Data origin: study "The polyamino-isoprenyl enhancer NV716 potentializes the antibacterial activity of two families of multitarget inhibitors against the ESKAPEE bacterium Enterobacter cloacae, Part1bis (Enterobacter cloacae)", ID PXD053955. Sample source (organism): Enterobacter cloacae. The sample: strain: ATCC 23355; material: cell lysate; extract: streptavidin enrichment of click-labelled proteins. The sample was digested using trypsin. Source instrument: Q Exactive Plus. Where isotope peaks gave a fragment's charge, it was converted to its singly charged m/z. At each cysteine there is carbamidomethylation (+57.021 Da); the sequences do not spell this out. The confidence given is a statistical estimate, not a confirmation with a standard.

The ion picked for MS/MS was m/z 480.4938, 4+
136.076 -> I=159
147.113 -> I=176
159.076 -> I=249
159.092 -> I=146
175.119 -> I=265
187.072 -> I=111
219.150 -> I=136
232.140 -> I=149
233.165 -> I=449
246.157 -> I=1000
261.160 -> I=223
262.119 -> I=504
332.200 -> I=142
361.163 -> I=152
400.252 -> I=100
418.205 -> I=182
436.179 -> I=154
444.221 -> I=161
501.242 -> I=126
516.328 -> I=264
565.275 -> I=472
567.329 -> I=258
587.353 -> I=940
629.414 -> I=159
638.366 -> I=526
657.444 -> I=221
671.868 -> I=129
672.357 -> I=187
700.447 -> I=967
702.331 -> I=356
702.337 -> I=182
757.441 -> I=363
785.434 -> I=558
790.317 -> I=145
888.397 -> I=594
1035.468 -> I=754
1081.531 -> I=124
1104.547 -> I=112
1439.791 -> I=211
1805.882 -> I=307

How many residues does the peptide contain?
17 residues long.

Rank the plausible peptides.
IARPEAFVFGEHFGDAR 0.99

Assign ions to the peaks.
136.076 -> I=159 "unknown"
147.113 -> I=176 "unknown"
159.076 -> I=249 "int(GE-CO)"
159.092 -> I=146 "unknown"
175.119 -> I=265 "y1"
187.072 -> I=111 "int(GE)"
219.150 -> I=136 "unknown"
232.140 -> I=149 "unknown"
233.165 -> I=449 "unknown"
246.157 -> I=1000 "y2"
261.160 -> I=223 "unknown"
262.119 -> I=504 "unknown"
332.200 -> I=142 "unknown"
361.163 -> I=152 "unknown"
400.252 -> I=100 "unknown"
418.205 -> I=182 "y4"
436.179 -> I=154 "unknown"
444.221 -> I=161 "unknown"
501.242 -> I=126 "unknown"
516.328 -> I=264 "unknown"
565.275 -> I=472 "y5"
567.329 -> I=258 "b5"
587.353 -> I=940 "unknown"
629.414 -> I=159 "unknown"
638.366 -> I=526 "b6"
657.444 -> I=221 "unknown"
671.868 -> I=129 "unknown"
672.357 -> I=187 "unknown"
700.447 -> I=967 "unknown"
702.331 -> I=356 "y6"
702.337 -> I=182 "unknown"
757.441 -> I=363 "a7"
785.434 -> I=558 "b7"
790.317 -> I=145 "unknown"
888.397 -> I=594 "y8"
1035.468 -> I=754 "y9"
1081.531 -> I=124 "unknown"
1104.547 -> I=112 "unknown"
1439.791 -> I=211 "unknown"
1805.882 -> I=307 "y16"

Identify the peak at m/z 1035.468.
m/z: 1035.468 | Ion: y9 | Description: the last 9 residues (FGEHFGDAR), charge 1+

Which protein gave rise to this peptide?
Maltodextrin glucosidase (malZ, A0A7H8UK36), residues 363 to 379.